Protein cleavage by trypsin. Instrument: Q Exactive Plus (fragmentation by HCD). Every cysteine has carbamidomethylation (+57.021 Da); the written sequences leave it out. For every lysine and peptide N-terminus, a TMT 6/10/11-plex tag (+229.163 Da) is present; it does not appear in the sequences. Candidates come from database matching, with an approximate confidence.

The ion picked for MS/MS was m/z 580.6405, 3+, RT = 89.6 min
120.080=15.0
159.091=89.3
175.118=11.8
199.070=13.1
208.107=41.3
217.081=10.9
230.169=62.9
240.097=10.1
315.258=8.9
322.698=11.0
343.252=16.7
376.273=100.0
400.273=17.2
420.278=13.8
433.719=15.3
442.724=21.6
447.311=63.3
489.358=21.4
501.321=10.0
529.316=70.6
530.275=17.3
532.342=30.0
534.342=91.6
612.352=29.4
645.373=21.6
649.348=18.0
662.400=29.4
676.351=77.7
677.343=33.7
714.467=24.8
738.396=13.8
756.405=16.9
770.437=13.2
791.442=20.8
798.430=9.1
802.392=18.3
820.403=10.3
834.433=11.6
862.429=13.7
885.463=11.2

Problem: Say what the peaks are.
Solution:
| m/z | ion |
|---|---|
| 159.091 | immonium W |
| 199.070 | int(SE-18) |
| 217.081 | int(SE) |
| 230.169 | tag ion |
| 315.258 | a1 |
| 322.698 | y4-18^2+ |
| 343.252 | b1 |
| 376.273 | y1 |
| 400.273 | b2 |
| 447.311 | y2 |
| 501.321 | a3 |
| 529.316 | b3 |
| 534.342 | y3 |
| 612.352 | b4-64 |
| 645.373 | y4-17 |
| 662.400 | y4 |
| 676.351 | b4 |
| 791.442 | y5 |
| 798.430 | b5-64 |
| 834.433 | a5 |
| 862.429 | b5 |
| 885.463 | b6-64 |

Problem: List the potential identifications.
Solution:
1) LGEM(ox)WSEQSAK: 99%

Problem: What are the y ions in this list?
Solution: y1, y2, y3, y4 and y5.